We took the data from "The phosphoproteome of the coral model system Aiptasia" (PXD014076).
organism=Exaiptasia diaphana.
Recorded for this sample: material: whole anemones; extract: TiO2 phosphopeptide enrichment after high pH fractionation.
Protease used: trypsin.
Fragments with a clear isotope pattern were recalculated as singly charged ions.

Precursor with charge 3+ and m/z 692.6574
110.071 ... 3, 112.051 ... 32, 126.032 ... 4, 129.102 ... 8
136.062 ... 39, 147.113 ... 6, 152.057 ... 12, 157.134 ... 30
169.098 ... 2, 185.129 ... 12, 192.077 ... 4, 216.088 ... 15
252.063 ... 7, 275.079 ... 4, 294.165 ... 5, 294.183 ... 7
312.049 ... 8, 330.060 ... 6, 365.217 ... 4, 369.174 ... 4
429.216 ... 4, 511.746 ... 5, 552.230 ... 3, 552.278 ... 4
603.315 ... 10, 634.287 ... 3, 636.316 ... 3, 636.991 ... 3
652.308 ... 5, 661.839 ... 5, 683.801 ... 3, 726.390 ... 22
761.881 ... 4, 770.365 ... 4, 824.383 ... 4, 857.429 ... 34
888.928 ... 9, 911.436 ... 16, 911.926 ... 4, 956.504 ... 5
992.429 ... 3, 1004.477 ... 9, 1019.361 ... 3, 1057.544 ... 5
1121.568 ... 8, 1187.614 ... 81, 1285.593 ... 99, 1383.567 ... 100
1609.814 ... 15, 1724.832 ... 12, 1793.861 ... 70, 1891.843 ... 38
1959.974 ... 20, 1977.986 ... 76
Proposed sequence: AIS(+79.97)DSSLHQTVMGGSHQLK
Conf.: favoured, 80%
Alternative assignments: AISDS(+79.97)SLHQTVMGGSHQLK (outside chance, 15%); AISDSS(+79.97)LHQTVMGGSHQLK (outside chance, 5%)
Protein's organism: Exaiptasia diaphana
Neutral mass: 2074.950 Da
What each peak is under the best match: H immonium = 110.071 | y1-H2O = 129.102 | y1 = 147.113 | a2 = 157.134 | b2 = 185.129 | b4-H3PO4 = 369.174 | y8(2+) = 429.216 | b10-H3PO4(2+) = 511.746 | b10-NH3(2+) = 552.230 | y12(2+) = 661.839 | y7 = 726.390 | y8 = 857.429 | y9 = 956.504 | y10 = 1057.544 | b11-H3PO4 = 1121.568 | y15 = 1609.814 | y16 = 1724.832 | y17-H3PO4 = 1793.861 | y17 = 1891.843